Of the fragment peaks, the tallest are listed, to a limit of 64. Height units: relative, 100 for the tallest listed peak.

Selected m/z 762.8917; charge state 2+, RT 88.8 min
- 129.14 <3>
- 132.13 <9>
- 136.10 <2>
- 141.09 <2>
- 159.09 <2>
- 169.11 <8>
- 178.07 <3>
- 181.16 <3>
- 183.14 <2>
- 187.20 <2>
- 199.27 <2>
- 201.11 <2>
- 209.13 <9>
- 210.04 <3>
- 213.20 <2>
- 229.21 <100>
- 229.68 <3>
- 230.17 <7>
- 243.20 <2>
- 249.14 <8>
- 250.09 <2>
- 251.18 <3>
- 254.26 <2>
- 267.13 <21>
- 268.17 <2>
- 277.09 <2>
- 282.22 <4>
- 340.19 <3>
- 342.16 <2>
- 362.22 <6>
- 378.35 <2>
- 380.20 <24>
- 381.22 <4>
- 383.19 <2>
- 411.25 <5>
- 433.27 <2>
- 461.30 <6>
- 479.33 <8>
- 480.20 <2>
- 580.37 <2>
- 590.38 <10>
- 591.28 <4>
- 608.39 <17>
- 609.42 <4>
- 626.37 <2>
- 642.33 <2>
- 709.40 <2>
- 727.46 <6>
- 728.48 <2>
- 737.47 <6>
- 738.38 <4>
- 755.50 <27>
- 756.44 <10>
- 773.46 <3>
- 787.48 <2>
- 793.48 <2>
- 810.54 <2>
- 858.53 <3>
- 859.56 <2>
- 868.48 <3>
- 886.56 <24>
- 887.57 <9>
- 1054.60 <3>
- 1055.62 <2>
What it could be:
1) EHIVEFMPAIEPL	99%
Modifications: none; Elemental formula: C71H109N15O20S; Calculated mass: 1523.7694 Da; Error: -0.4 ppm; Explained intensity: 74%; Bonds covered: 9 of 12; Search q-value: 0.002; Measured neutral mass: 1523.769 Da; Specificity: one end was not made by the enzyme; Stretches of unproven order: E1-H2, P8-A9, I10-E11
Peak annotations: y2 at 229.21, b6 at 755.50, b3 at 380.20, b7 at 886.56, b2 at 267.13, b5 at 608.39, b6 iso1 at 756.44, b5-18 at 590.38, b7 iso1 at 887.57, y1 at 132.13, b4 at 479.33, b2-18 at 249.14, a6 at 727.46, b3-18 at 362.22, b6-18 at 737.47, b4-18 at 461.30, b5 iso1 at 609.42, b3 iso1 at 381.22, y3-18 at 340.19, b9 at 1054.60, b7-18 at 868.48, a7 at 858.53, b9 iso1 at 1055.62, b4 iso1 at 480.20

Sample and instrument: The proteins underwent trypsin digestion. The fragments were produced by HCD. Fragment m/z values are accurate only to about 0.5.